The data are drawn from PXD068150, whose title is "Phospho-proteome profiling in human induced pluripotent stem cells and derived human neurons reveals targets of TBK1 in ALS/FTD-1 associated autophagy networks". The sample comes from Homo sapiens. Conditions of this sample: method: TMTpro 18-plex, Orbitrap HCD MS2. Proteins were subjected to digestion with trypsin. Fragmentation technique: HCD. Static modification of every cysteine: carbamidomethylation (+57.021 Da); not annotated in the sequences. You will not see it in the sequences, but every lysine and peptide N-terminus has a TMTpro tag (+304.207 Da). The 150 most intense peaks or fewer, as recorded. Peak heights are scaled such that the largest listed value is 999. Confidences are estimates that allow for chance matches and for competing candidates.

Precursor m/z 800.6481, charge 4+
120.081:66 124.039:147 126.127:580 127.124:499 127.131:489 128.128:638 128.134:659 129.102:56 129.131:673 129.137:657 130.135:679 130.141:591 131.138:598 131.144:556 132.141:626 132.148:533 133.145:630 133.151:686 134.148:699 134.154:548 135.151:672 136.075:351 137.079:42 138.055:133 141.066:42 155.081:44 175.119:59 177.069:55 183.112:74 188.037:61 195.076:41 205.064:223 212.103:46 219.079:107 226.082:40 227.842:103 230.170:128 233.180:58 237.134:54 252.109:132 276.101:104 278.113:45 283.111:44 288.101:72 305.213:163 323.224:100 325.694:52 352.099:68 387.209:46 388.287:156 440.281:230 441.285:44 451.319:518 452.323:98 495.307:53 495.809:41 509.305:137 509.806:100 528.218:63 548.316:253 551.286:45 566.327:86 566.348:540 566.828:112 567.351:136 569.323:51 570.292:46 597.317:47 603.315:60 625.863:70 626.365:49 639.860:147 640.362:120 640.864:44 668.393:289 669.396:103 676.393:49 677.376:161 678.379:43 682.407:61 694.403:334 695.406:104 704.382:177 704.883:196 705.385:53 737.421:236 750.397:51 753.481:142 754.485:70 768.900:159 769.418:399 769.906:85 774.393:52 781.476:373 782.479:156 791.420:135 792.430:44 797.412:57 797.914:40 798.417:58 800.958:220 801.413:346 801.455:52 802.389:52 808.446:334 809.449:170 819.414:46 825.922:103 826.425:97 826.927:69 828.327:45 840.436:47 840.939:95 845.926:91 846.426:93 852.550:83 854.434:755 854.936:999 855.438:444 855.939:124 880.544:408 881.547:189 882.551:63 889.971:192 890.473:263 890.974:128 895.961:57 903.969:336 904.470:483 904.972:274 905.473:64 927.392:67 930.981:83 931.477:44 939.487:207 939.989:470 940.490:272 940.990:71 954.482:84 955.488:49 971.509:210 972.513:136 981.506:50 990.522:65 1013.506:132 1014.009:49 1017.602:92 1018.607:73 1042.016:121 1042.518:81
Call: VTYLVHNFEEGGGVAM(+15.99)GM(+15.99)YNQDK (prob. 99%)
Elemental formula: C128[13C]14H217N31[15N]4O44S2
Calculated monoisotopic mass: 3198.5611 Da
Precursor mass error: +0.7 ppm
Intensity explained: 79%
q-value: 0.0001
Protein: Isocitrate dehydrogenase [NADP] cytoplasmic (IDH1, O75874)
Neutral mass: 3198.563 Da
Interpreted peaks: 854.94 is b13++ isotope; 854.43 is b13++; 134.15 is tag reporter; 133.15 is tag reporter; 130.14 is tag reporter; 129.13 is tag reporter; 135.15 is tag reporter; 128.13 is tag reporter; 129.14 is tag reporter; 128.13 is tag reporter; 133.15 is tag reporter; 132.14 is tag reporter; 131.14 is tag reporter; 130.14 is tag reporter; 126.13 is tag reporter; 131.14 is tag reporter; 134.15 is tag reporter; 566.35 is y2; 132.15 is tag reporter; 451.32 is y1; 127.12 is tag reporter; 127.13 is tag reporter; 904.47 is b14++ isotope; 855.44 is b13++ 2nd isotope; 880.54 is b5; 781.48 is b4; 136.08 is Y immonium; 903.97 is b14++; 808.45 is y4; 694.40 is y3; 668.39 is b3; 904.97 is b14++ 2nd isotope; 205.06 is internal M(+15.99)G; 971.51 is y5; 939.49 is b15++; 704.88 is b9++ isotope; 881.55 is b5 isotope; 704.38 is b9++; 809.45 is y4 isotope; 305.21 is tag ion; 677.38 is y3-NH3; 768.90 is b10++; 782.48 is b4 isotope; 639.86 is b8++; 753.48 is a4; 509.31 is b6++; 567.35 is y2 isotope; 972.51 is y5 isotope; 791.42 is y4-NH3; 252.11 is internal HN; 855.94 is b13++ 3rd isotope; 640.36 is b8++ isotope; 566.83 is b7++ isotope; 219.08 is internal AM(+15.99); 276.10 is internal AM(+15.99)G; 695.41 is y3 isotope; 669.40 is b3 isotope; 825.92 is b12++; 509.81 is b6++ isotope; 452.32 is y1 isotope; 826.43 is b12++ isotope; 846.43 is b13-NH3++ isotope; 1017.60 is b6; 845.93 is b13-NH3++; 566.33 is b7++; 954.48 is y5-NH3; 852.55 is a5; 930.98 is b15-NH3++; 1018.61 is b6 isotope; 754.49 is a4 isotope; 826.93 is b12++ 2nd isotope; 352.10 is internal M(+15.99)GM(+15.99); 120.08 is F immonium; 905.47 is b14++ 3rd isotope; 528.22 is internal HNFE; 882.55 is b5 2nd isotope; 798.42 is b11++ 2nd isotope; 797.41 is b11++; 177.07 is internal M(+15.99)G-CO; 237.13 is internal VH; 705.39 is b9++ 2nd isotope; 676.39 is y3-H2O; 955.49 is y5-NH3 isotope; 278.11 is internal YN; 931.48 is b15-NH3++ isotope; 792.43 is y4-NH3 isotope; 640.86 is b8++ 2nd isotope; 678.38 is y3-NH3 isotope; 137.08 is Y immonium isotope; 797.91 is b11++ isotope